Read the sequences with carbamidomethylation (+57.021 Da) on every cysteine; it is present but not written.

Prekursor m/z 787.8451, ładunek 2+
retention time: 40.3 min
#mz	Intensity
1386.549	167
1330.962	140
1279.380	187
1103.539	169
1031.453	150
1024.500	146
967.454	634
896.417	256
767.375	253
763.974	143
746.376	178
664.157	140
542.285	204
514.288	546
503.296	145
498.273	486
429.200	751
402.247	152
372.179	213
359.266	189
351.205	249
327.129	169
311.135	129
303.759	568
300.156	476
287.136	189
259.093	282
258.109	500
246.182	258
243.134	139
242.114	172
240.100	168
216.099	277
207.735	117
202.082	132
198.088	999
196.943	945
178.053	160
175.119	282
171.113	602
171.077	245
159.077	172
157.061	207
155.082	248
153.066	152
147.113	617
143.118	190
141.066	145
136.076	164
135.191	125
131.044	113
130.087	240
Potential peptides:
1) ASGAEQAEGM(+15.99)EFGFK [99%]
Formula: C67H99N17O25S
Monoisotopic mass: 1573.6719 Da
Bonds covered: 7 of 14
Protein match: Periaxin (PRX, A0A3Q2I4C1)
Protein's organism: Equus caballus
Stretches of unproven order: A1-S2, E5-Q6, A7-E11, G13-F14
What each peak is: y1-NH3 = 130.087, b2-H2O = 141.066, y1 = 147.113, b2 = 159.077, b3-H2O = 198.088, b3 = 216.099, int GAE-H2O = 240.100, int GAE = 258.109, b4 = 287.136, y3 = 351.205, y4 = 498.273, y7-CH4SO = 767.375, y8-CH4SO = 896.417, y9-CH4SO = 967.454, y9 = 1031.453

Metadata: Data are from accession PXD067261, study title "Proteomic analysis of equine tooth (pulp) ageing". The sample was prepared from Equus caballus. Proteins were cut into peptides with trypsin. The instrument used was Q Exactive HF.